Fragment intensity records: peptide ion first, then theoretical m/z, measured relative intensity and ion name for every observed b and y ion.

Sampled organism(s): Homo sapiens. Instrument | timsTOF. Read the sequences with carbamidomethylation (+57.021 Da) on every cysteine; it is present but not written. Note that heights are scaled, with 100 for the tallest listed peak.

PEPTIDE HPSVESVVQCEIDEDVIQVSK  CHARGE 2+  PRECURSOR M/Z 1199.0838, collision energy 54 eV
235.119	100	b2
333.213	45	y3
421.219	58	b4
461.272	47	y4
550.262	51	b5
574.356	28	y5
637.294	41	b6
673.424	44	y6
736.362	46	b7
788.451	16	y7
835.431	56	b8
917.494	37	y8
963.489	25	b9
1123.520	62	b10
1274.647	44	y11
1434.678	73	y12
1661.805	8	y14

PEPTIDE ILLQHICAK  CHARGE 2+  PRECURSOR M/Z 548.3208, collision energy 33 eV
218.150	32	y2
227.175	35	b2
340.259	19	b3
378.181	87	y3
468.318	25	b4
491.265	56	y4
605.377	30	b5
628.324	100	y5
718.461	35	b6
756.382	50	y6
869.466	65	y7
878.492	22	b7
982.550	21	y8

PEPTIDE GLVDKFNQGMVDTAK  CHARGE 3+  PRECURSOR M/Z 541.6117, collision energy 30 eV
434.225	39	y4
533.293	100	y5
619.814	72	y11 2+
664.333	79	y6
703.343	80	b13 2+
721.355	28	y7
783.403	75	y14 2+
849.413	85	y8
963.456	43	y9

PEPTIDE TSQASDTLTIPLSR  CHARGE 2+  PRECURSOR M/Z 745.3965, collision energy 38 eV
472.288	67	y4
475.215	100	b5
585.372	27	y5
590.242	27	b6
686.420	52	y6
799.504	28	y7
804.373	26	b8
900.551	20	y8
905.421	6	b9
1015.578	28	y9
1018.505	62	b10
1102.610	16	y10
1173.647	45	y11

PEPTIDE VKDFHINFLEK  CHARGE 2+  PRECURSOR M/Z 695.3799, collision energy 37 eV
276.155	77	y2
343.198	62	b3
490.266	60	b4
536.308	92	y4
627.325	67	b5
650.351	65	y5
740.409	73	b6
763.435	78	y6
900.494	100	y7
1001.520	26	b8
1047.562	55	y8
1114.604	49	b9
1162.589	27	y9

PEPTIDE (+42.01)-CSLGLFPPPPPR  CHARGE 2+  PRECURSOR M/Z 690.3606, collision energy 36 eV
272.172	75	y2
290.081	64	b2
369.224	33	y3
403.165	15	b3
460.186	41	b4
466.277	37	y4
563.330	41	y5
573.270	100	b5
660.383	77	y6
807.451	71	y7
817.391	37	b7
920.535	65	y8
977.557	67	y9
1090.641	20	y10

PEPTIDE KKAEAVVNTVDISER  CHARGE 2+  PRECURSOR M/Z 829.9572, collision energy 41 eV
457.277	100	b4
504.278	18	y4
528.314	82	b5
627.382	44	b6
718.373	37	y6
726.451	75	b7
819.421	35	y7
840.494	56	b8
933.464	21	y8
1032.532	44	y9
1040.610	8	b10
1131.600	50	y10
1331.680	9	y12
1402.717	23	y13

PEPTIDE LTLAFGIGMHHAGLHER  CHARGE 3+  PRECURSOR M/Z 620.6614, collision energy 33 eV
410.215	58	y7 2+
441.220	37	y3
478.744	57	y8 2+
554.305	13	y4
572.775	52	y10 2+
611.326	25	y5
629.317	42	y11 2+
657.828	100	y12 2+
682.363	34	y6
731.362	72	y13 2+
766.881	38	y14 2+
819.422	41	y7
823.423	61	y15 2+
873.946	41	y16 2+
956.481	50	y8

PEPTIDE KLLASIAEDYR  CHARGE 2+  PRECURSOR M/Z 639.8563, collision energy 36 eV
242.186	31	b2
338.182	100	y2
355.270	31	b3
426.307	64	b4
453.209	55	y3
513.340	62	b5
582.252	52	y4
626.424	63	b6
653.289	75	y5
697.461	43	b7
766.373	48	y6
826.503	31	b8
853.405	31	y7
924.442	29	y8
941.530	33	b9
1037.526	90	y9
1150.610	38	y10

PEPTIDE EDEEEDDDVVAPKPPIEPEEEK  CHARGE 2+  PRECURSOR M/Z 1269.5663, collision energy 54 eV
747.232	75	b6
760.336	40	y6
977.285	100	b8
1067.526	65	y9
1363.710	43	y12

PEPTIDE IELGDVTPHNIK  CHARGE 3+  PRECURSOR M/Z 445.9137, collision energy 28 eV
355.203	89	y6 2+
374.240	40	y3
404.737	82	y7 2+
462.251	66	y8 2+
481.751	87	b9 2+
490.762	100	y9 2+
511.299	77	y4
528.266	51	b5
547.304	75	y10 2+
608.352	83	y5
709.399	82	y6
808.468	88	y7
923.495	76	y8
962.494	30	b9
980.516	87	y9

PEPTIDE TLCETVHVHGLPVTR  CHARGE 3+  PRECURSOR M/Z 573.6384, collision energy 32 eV
472.288	23	y4
504.212	45	b4
508.293	100	y9 2+
557.828	46	y10 2+
585.372	54	y5
608.352	81	y11 2+
642.393	57	y6
672.873	85	y12 2+
752.888	35	y13 2+
779.452	95	y7
809.430	47	y14 2+
878.521	63	y8
1015.580	31	y9